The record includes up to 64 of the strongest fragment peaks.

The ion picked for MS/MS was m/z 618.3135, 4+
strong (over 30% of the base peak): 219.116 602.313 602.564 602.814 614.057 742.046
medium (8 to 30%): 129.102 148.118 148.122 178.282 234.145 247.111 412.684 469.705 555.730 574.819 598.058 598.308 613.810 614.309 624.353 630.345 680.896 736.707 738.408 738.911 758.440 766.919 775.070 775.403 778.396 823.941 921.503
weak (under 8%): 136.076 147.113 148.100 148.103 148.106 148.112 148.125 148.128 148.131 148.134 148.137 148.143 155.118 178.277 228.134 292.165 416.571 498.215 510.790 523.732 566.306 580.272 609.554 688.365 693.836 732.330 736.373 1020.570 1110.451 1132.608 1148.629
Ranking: {"M(ox)VYREENGDIVQVYKPIGESK": 0.99}
Modified residues: oxidation on M1
Monoisotopic mass: 2469.2210 Da
Precursor mass error: +1.6 ppm
Bond coverage: 14 of 20
Source protein: Surfactin synthase subunit 2 (srfAB, Q04747)
Species: Bacillus subtilis
Precursor neutral mass: 2469.225 Da
Assigned peaks:
precursor-CH4SO 4+ iso2: 602.814
precursor-CH4SO 4+ iso1: 602.564
precursor-CH4SO 4+: 602.313
y19 3+: 742.046
precursor-NH3 4+: 614.057
a2: 219.116
precursor-NH3 4+ iso1: 614.309
y6: 630.345
y2: 234.145
y11 2+: 624.353
precursor-H2O 4+: 613.810
y14 2+: 766.919
y20 3+ iso1: 775.403
y12 2+: 680.896
y15 2+: 823.941
b9 2+: 555.730
b7 2+: 469.705
y1-H2O: 129.102
b2: 247.111
y10 2+: 574.819
b6 2+: 412.684
y8: 921.503
y13 2+ iso1: 738.911
y20 3+: 775.070
y7: 758.440
y13 2+: 738.408
imm. Y: 136.076
y10: 1148.629
y10-NH3 2+: 566.306
y9: 1020.570
b8 2+: 498.215
b9: 1110.451
internal YK: 292.165
y1: 147.113
y9 2+: 510.790
internal VQ: 228.134
y11 3+: 416.571

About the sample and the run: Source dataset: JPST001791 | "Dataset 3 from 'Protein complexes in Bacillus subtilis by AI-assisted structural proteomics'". The sample under study is from Bacillus subtilis subsp. subtilis str. 168. Sample conditions: strain: 168; material: cells, soluble proteome; treatment: in-cell crosslinking with DSSO; extract: crosslinked peptides enriched by cation exchange and size exclusion chromatography. Peptides were produced with trypsin as the protease. MS used: Orbitrap Fusion Lumos.